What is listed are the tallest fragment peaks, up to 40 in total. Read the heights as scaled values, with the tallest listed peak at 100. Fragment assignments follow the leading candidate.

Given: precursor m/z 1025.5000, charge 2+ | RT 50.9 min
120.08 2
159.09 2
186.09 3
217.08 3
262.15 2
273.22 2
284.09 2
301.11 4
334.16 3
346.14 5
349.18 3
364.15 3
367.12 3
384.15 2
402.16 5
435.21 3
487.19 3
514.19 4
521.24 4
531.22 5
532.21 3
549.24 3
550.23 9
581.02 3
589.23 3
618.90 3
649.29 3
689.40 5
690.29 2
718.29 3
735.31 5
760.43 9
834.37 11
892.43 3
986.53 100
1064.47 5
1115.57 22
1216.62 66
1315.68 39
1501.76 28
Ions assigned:
m/z 262.15: y2
m/z 349.18: y3
m/z 689.40: y7
m/z 760.43: y8
m/z 986.53: y10
m/z 1115.57: y11
m/z 1216.62: y12
m/z 1315.68: y13
m/z 1501.76: y14
m/z 186.09: b2
m/z 301.11: b3
m/z 402.16: b4
m/z 549.24: b5
m/z 735.31: b6
m/z 834.37: b7
m/z 1064.47: b9
m/z 284.09: b3-NH3
m/z 384.15: b4-H2O
m/z 531.22: b5-H2O
m/z 532.21: b5-NH3
m/z 521.24: a5
m/z 217.08: int(DT)
m/z 334.16: int(FW)
m/z 346.14: int(DTF-H2O)
m/z 364.15: int(DTF)
m/z 435.21: int(TFW)
m/z 550.23: int(DTFW)
m/z 120.08: immonium F
m/z 159.09: immonium W
ID: GQDTFWVTEPEAGGLLSSR
Confidence: very strong, 99%
Close rivals: none found
PTMs: none | Calculated monoisotopic mass: 2048.9803 Da | Precursor mass error: +2.5 ppm | Backbone bonds with an ion: 12 of 18 | Organism: Homo sapiens | Residues whose order the peaks leave open: G1-Q2, P10-E11, G13-L16, S18-R19

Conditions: The sample derives from Homo sapiens. Fragmentation = HCD.